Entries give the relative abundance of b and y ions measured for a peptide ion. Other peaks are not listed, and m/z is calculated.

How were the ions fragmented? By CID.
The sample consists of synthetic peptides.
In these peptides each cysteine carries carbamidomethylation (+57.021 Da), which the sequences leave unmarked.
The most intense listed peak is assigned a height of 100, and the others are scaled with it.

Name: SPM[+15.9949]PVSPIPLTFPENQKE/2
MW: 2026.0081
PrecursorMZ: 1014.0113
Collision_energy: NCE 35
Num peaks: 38
332.13 2 b3+
404.21 1 y3+
429.18 1 b4+
518.26 5 y4+
528.25 18 b5+
553.28 1 y9++
601.81 1 y10++
615.28 10 b6+
647.30 2 y5+
658.35 1 y11++
706.87 1 y12++
712.33 1 b7+
744.35 97 y6+
750.39 4 y13++
799.92 2 y14++
825.42 43 b8+
848.45 32 y15++
891.42 34 y7+
921.97 51 y16++
922.47 51 b9+
940.48 2 b17++
970.50 9 y17++
992.47 23 y8+
1035.55 10 b10+
1105.55 1 y9+
1136.60 13 b11+
1202.61 100 y10+
1283.67 49 b12+
1315.69 2 y11+
1380.72 1 b13+
1412.74 49 y12+
1499.77 45 y13+
1509.77 4 b14+
1598.84 2 y14+
1623.81 3 b15+
1695.90 31 y15+
1751.87 4 b16+
1842.93 1 y16+

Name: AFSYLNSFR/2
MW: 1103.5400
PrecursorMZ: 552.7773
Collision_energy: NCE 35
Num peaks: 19
175.12 1 y1+
219.11 20 b2+
262.13 1 y4++
306.14 10 b3+
318.68 1 y5++
322.19 8 y2+
400.21 1 y6++
409.22 11 y3+
443.72 17 y7++
469.21 6 b4+
517.26 7 y8++
523.26 41 y4+
582.29 15 b5+
636.35 33 y5+
696.34 5 b6+
783.37 4 b7+
799.41 24 y6+
886.44 100 y7+
930.44 2 b8+

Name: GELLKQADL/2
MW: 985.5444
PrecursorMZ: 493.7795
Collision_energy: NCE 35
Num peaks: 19
187.07 10 b2+
247.13 10 y2+
271.17 1 b5++
300.16 14 b3+
318.17 1 y3+
335.20 1 b6++
370.72 1 b7++
400.75 20 y7++
413.24 13 b4+
428.23 100 b8++
446.22 5 y4+
465.27 1 y8++
541.33 2 b5+
574.32 25 y5+
669.39 5 b6+
687.40 20 y6+
740.43 16 b7+
800.49 12 y7+
855.46 24 b8+

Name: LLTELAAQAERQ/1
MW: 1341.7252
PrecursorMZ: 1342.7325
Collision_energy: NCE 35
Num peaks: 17
432.22 2 y3+
457.27 2 b4+
503.26 3 y4+
570.35 2 b5+
631.32 6 y5+
641.39 4 b6+
702.35 8 y6+
712.42 12 b7+
773.39 7 y7+
840.48 10 b8+
886.47 100 y8+
911.52 9 b9+
1015.52 8 y9+
1040.56 5 b10+
1116.56 12 y10+
1196.66 62 b11+
1229.65 7 y11+

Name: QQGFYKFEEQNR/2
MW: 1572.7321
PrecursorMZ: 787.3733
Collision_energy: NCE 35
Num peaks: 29
257.12 2 b2+
289.16 5 y2+
314.15 1 b3+
417.22 29 y3+
450.22 1 b7++
461.21 3 b4+
475.74 3 y7++
546.26 38 y4+
557.27 15 y8++
579.27 9 b9++
624.28 8 b5+
630.80 5 y9++
643.30 1 b10++
659.31 53 y10++
675.31 41 y5+
700.32 4 b11++
723.34 14 y11++
752.37 10 b6+
822.37 100 y6+
899.44 5 b7+
950.47 60 y7+
1028.48 13 b8+
1113.53 46 y8+
1157.53 10 b9+
1260.60 6 y9+
1285.58 2 b10+
1317.62 44 y10+
1399.63 3 b11+
1445.68 2 y11+

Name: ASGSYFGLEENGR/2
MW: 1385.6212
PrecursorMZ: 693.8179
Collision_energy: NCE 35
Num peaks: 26
216.10 1 b3+
232.14 3 y2+
303.13 5 b4+
346.18 9 y3+
359.18 3 y6++
461.22 2 y8++
466.19 10 b5+
475.23 25 y4+
542.76 3 y9++
586.27 8 y10++
604.27 55 y5+
613.26 21 b6+
614.78 23 y11++
658.30 12 y12++
670.28 7 b7+
717.35 17 y6+
774.37 100 y7+
783.37 14 b8+
912.41 11 b9+
921.44 89 y8+
1041.45 8 b10+
1084.51 22 y9+
1155.50 4 b11+
1171.54 3 y10+
1212.52 1 b12+
1228.56 3 y11+

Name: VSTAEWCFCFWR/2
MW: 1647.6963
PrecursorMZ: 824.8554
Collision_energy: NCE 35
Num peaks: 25
288.16 1 b3+
359.19 2 b4+
361.20 12 y2+
488.20 11 y6++
488.24 11 b5+
508.27 26 y3+
581.24 7 y7++
645.76 3 y8++
668.30 40 y4+
674.31 13 b6+
681.28 9 y9++
731.81 30 y10++
775.32 10 y11++
815.37 67 y5+
834.35 4 b7+
975.40 79 y6+
981.41 8 b8+
1141.44 11 b9+
1161.48 100 y7+
1288.51 11 b10+
1290.52 37 y8+
1361.56 10 y9+
1462.60 2 y10+
1474.59 12 b11+
1549.64 1 y11+